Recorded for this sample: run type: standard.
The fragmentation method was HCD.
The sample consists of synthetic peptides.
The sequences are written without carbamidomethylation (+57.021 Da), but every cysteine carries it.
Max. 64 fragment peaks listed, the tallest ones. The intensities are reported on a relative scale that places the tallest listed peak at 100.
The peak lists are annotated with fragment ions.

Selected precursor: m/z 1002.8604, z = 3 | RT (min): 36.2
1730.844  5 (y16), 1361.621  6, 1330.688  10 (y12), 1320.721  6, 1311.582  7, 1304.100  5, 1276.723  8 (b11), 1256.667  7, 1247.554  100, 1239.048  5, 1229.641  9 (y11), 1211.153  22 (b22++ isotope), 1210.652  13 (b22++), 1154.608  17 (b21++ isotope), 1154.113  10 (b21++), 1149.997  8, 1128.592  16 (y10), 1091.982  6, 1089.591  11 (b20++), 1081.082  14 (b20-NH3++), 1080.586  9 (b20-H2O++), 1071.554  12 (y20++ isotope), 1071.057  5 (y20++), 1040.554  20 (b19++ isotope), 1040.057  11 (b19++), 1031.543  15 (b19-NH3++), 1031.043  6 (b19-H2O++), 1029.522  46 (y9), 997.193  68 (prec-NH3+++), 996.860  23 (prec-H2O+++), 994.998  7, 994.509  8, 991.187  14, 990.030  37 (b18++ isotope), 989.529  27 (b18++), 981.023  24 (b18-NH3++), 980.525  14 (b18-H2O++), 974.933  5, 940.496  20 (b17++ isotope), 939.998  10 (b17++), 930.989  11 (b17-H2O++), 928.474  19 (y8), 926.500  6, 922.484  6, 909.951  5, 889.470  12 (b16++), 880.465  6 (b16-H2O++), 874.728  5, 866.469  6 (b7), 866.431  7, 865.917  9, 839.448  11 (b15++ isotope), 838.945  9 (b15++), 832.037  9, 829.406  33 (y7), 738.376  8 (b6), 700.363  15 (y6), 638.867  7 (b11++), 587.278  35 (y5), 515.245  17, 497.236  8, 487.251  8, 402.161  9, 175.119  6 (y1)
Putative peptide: ETHKELKPLLSPSSETTVTVELPEADR
Estimated probability: 90%
Other possibilities: none in contention
PTMs: none; Calculated monoisotopic mass: 3005.5557 Da; Backbone bonds with an ion: 12 of 26; Precursor neutral mass: 3005.559 Da; Order taken from the database: E1-L6, P8-S11, P12-E15, P23-D26